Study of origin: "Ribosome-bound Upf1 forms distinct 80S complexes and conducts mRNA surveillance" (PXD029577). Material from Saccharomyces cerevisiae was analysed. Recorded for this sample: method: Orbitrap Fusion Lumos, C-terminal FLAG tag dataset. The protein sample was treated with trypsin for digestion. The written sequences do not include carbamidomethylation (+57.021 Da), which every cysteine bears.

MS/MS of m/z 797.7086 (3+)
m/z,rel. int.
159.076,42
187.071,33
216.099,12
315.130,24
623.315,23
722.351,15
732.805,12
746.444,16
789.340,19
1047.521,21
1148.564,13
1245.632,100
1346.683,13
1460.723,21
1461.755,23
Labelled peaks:
746.444: y7
1047.521: y10
1148.564: y11
1245.632: y12
623.315: y12(2+)
1346.683: y13
1460.723: y14
187.071: b2
315.130: b3
722.351: y14-17(2+)
159.076: a2
216.099: int. NT
Peptide candidates: {"DAQGEESTINTPTGDESGEVVKK": 0.90}
Modifications: none
Molecular formula: C97H159N27O43
Calculated mass: 2390.1085 Da
Mass error: -1.9 ppm
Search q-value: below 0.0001
From protein: Nucleolar protein 13 (NOP13, P53883)
Location: 95-117
Organism: Saccharomyces cerevisiae
Order taken from the database: D1-A2, G4-I9, G14-E16, S17-K23